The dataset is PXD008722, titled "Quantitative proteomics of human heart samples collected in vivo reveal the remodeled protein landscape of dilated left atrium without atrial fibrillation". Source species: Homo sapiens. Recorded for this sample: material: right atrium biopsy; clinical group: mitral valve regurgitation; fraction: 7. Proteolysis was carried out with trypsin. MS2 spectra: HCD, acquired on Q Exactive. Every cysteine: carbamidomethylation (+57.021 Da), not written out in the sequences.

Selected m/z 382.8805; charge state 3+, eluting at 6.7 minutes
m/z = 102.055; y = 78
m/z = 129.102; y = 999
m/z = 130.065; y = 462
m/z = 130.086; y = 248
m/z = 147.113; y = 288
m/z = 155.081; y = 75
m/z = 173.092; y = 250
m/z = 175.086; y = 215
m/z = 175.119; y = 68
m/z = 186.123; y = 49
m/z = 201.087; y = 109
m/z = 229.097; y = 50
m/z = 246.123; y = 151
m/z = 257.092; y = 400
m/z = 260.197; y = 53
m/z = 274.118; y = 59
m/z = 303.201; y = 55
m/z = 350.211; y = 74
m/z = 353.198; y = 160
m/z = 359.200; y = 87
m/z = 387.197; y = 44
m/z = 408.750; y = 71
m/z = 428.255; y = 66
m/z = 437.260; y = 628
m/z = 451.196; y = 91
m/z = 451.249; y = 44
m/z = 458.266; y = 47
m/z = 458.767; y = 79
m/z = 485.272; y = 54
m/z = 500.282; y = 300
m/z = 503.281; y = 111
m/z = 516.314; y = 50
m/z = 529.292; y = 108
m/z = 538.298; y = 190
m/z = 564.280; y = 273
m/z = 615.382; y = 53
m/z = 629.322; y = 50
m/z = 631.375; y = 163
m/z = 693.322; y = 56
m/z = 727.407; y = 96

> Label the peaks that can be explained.
147.113 (y1); 260.197 (y2); 503.281 (y4); 631.375 (y5); 408.750 (y7(2+)); 437.260 (y8(2+)); 538.298 (y9(2+)); 359.200 (y9(3+)); 274.118 (b2); 387.197 (b7(2+)); 129.102 (y1-H2O); 130.086 (y1-NH3); 485.272 (y4-H2O); 428.255 (y8-H2O(2+)); 529.292 (y9-H2O(2+)); 246.123 (a2); 500.282 (KKEN internal); 102.055 (Imm-E)

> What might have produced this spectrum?
AW[Oxidation]GGKKENLK
ID confidence: probable, 90%